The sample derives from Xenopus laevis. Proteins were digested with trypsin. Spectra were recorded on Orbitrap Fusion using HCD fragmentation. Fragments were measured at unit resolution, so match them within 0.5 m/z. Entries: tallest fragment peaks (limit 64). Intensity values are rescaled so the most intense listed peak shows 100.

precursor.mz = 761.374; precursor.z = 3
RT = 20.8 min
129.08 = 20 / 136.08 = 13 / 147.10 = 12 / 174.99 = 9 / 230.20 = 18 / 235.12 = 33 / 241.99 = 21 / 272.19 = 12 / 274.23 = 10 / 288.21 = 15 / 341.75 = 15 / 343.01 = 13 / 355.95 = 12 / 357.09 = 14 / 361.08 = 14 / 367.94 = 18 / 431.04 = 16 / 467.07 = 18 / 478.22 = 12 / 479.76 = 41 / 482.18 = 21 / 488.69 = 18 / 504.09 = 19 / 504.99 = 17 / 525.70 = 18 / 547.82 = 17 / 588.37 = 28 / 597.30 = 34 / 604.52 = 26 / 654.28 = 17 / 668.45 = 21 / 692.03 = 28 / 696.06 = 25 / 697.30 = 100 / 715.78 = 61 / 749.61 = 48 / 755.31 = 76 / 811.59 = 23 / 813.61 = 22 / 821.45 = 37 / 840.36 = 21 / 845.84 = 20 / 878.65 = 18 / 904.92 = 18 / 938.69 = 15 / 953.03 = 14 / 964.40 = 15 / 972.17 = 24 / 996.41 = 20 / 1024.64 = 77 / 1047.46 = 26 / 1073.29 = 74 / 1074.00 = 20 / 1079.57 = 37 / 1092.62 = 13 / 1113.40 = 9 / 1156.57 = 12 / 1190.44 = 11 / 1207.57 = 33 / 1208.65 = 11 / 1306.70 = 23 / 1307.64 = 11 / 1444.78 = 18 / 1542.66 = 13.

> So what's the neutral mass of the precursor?
Mass (neutral) 2281.100 Da, computed as (m/z − 1.00728) × 3.

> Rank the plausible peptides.
#1 HPGSFDVVHVKDANGNNFATR - 99%

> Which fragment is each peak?
174.99 = y1; 964.40 = y9; 1079.57 = y10; 1207.57 = y11; 604.52 = y11^2; 1306.70 = y12; 654.28 = y12^2; 482.18 = y13^3; 1542.66 = y14; 821.45 = y15^2; 996.41 = y18^2; 1024.64 = y19^2; 1073.29 = y20^2; 715.78 = y20^3; 235.12 = b2; 488.69 = b9^2; 597.30 = b17^3; 274.23 = b3-H2O; 755.31 = p-H2O^3; 1208.65 = y11 13C; 1307.64 = y12 13C

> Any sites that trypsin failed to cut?
1 left uncut: after K11.